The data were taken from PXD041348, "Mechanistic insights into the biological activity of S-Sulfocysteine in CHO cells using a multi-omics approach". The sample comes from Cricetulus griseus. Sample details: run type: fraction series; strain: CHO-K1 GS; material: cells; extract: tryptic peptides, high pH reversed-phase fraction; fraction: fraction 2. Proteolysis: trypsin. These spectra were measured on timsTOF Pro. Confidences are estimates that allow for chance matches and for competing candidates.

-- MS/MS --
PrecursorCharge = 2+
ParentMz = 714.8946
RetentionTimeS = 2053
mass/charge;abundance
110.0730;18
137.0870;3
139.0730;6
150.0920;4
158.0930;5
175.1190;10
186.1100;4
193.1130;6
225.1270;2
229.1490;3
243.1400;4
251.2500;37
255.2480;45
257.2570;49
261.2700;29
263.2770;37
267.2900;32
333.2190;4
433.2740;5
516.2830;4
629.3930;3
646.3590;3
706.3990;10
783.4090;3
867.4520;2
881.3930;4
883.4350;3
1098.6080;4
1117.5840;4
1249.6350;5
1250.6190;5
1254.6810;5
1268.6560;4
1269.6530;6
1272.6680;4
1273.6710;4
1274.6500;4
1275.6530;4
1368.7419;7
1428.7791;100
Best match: [+304.2071]-QLTHENVQR
Estimated confidence: 0.90
Modified residues: a TMTpro tag on the N-terminus | Chemical formula: C54[13C]7H102N18[15N]2O19 | Matched intensity: 31% | Backbone bonds with an ion: 4 of 8 | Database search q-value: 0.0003 | From protein: Splicing factor 3A subunit 3 (Sf3a3, G3HE04) | Position in protein: 339-347 | Protein's organism: Cricetulus griseus | Neutral mass: 1427.775 Da
What each peak is: Imm-H (110.07); y1-NH3 (158.09); y1 (175.12); b1 (433.27); y4 (516.28); b3-H2O (629.39); y7 (883.44); b8 (1254.68); precursor (1428.78)